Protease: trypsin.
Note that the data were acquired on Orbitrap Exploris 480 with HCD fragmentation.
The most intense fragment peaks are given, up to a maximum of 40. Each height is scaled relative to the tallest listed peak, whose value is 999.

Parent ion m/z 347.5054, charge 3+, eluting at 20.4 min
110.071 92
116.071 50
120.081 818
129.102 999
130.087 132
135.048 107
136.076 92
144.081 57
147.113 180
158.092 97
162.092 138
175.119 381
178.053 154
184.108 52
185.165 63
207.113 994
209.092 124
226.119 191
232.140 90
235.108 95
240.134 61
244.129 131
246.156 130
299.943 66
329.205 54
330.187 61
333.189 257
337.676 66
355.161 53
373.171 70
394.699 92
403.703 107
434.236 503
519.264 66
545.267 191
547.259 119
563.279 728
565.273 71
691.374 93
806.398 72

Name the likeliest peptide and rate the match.
SFDKETSAR
Confidence: secure

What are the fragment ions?
mz,ion
175.119,y1
246.156,y2
333.189,y3
434.236,y4
563.279,y5
691.374,y6
806.398,y7
403.703,y7^2
235.108,b2
158.092,y1-NH3
545.267,y5-H2O
337.676,y6-NH3^2
394.699,y7-H2O^2
207.113,a2
244.129,int(DK)
355.161,int(DKE-H2O)
373.171,int(DKE)
120.081,imm F

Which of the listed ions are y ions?
y1, y2, y3, y4, y5, y6 and y7.

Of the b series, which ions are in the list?
b2.